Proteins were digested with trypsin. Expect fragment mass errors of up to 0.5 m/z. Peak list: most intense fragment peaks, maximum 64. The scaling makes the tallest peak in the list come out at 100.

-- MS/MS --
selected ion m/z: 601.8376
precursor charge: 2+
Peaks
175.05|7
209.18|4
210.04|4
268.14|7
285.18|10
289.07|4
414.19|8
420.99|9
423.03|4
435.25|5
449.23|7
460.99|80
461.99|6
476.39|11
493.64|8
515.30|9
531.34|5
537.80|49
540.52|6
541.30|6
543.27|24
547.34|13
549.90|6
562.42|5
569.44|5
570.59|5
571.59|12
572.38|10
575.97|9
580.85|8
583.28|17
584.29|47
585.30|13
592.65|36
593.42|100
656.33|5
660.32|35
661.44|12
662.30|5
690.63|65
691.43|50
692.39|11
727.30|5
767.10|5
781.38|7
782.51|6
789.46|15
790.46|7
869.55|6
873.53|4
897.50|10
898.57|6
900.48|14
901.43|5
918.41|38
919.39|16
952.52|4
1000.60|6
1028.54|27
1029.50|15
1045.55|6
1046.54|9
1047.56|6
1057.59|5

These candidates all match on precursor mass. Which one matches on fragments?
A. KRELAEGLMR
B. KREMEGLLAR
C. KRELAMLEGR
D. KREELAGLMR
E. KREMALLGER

D (KREELAGLMR).

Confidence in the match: 99%
Ions assigned:
y(1)+: 175.05
b(2)-NH3+: 268.14
b(2)+: 285.18
y(2)-NH3+: 289.07
b(3)+: 414.19
y(4)+: 476.39
a(4)+: 515.30
y(9)++: 537.80
b(4)+: 543.27
y(5)+: 547.34
parent-H2O++: 592.65
b(5)+: 656.33
y(6)+: 660.32
y(6)+ isotope: 661.44
b(6)+: 727.30
y(7)+: 789.46
y(7)+ isotope: 790.46
a(8)+: 869.55
b(8)+: 897.50
b(8)+ isotope: 898.57
y(8)-H2O+: 900.48
y(8)+: 918.41
y(8)+ isotope: 919.39
a(9)+: 1000.60
b(9)+: 1028.54
b(9)+ isotope: 1029.50
y(9)-NH3+: 1057.59